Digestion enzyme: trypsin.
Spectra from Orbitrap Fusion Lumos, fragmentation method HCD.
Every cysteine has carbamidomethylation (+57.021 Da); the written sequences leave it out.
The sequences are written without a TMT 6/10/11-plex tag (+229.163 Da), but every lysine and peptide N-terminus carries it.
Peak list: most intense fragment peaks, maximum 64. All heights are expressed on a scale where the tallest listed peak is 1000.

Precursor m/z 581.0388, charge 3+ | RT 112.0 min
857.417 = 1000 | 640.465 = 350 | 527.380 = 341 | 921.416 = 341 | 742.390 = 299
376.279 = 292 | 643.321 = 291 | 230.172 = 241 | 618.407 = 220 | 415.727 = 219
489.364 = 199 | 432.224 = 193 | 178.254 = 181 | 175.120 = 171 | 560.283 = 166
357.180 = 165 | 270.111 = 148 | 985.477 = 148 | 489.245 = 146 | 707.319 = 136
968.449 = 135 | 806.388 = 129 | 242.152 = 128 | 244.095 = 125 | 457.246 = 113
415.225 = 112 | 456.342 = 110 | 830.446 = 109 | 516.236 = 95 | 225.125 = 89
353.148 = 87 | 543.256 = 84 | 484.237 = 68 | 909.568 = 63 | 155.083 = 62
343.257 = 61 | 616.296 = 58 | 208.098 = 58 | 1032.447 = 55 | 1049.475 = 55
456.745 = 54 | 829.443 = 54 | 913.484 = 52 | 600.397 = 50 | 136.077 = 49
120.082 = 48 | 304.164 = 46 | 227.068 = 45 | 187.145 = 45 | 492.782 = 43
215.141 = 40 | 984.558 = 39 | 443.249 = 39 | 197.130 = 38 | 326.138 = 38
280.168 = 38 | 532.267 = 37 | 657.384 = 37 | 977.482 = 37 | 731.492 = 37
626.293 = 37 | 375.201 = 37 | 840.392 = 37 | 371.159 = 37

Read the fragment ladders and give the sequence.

Charge 3+ and m/z 581.0388 put the neutral mass of the precursor at 1740.095 Da.

y series, C-terminal end first, starting from the mass of water plus a proton (19.018):
y1 376.279: +357.261 = K(+229.16)
y2 489.364: +113.085 = L/I
y3 618.407: +129.043 = E
y4 731.492: +113.085 = L/I
Remaining mass between the last y ion and MH+: 1009.61 = a gap that this step does not resolve

b series, N-terminal residue first, counted from a proton (1.007):
b1 343.257: +342.250 = L/I with the terminal +229.16
b2 456.342: +113.085 = L/I
b3 527.380: +71.038 = A
b4 640.465: +113.085 = L/I
b? 909.568: +269.103 = a gap that this step does not resolve

The complement of y 731.492 lies 101.05 from b 909.568: T

What the steps support is LLAL<gap 269.103>TLELK; they leave the rest open. L = Leu or Ile.

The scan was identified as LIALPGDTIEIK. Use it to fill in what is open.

PGD weighs 269.101, for the gap of 269.103.
The peptide's calculated mass is 1740.080 Da.

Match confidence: 99%
Peak identities:
ion	m/z
y1 +K	376.279
y2 +I	489.364
y3 +E	618.407
y4 +I	731.492
b1 +L	343.257
b2 +I	456.342
b3 +A	527.380
b4 +L	640.465
b7 +PGD	909.568
y3-H2O	600.397
int. PGD	270.111
int. PGDT	371.159
cleaved tag	230.172